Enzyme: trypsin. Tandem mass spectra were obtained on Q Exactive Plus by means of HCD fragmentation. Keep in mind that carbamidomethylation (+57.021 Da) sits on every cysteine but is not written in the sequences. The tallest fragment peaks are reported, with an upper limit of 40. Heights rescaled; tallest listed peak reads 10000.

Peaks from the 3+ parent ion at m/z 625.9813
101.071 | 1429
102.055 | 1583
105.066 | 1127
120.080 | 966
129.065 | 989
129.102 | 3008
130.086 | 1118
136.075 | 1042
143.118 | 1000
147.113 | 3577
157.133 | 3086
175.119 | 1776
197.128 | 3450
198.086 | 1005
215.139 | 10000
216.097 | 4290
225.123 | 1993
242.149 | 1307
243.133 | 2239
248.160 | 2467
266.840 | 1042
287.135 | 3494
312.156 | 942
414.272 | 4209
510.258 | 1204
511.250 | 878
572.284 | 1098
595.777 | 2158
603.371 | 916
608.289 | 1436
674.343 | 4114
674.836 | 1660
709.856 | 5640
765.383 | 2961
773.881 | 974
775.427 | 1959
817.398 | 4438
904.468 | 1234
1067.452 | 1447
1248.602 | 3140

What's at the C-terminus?
Lysine, K.

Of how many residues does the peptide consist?
The peptide has 17 residues.

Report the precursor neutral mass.
Neutral mass = 3 × (m/z − 1.00728) = 1874.922 Da.

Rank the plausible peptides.
EISQAVSEQEGDKQVTK [99%]

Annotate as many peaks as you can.
147.11 y1 | 248.16 y2 | 603.37 y5 | 775.43 y7 | 904.47 y8 | 1248.60 y11 | 674.34 y12^2+ | 709.86 y13^2+ | 773.88 y14^2+ | 817.40 y15^2+ | 243.13 b2 | 129.10 y1-H2O | 130.09 y1-NH3 | 572.28 y10-H2O^2+ | 765.38 y14-NH3^2+ | 225.12 b2-H2O | 312.16 b3-H2O | 511.25 b5-H2O | 102.06 a1 | 215.14 a2 | 198.09 int(SQ-H2O) | 216.10 int(SQ) | 287.14 int(SQA) | 101.07 immonium Q

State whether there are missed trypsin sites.
Uncut after K13; total 1.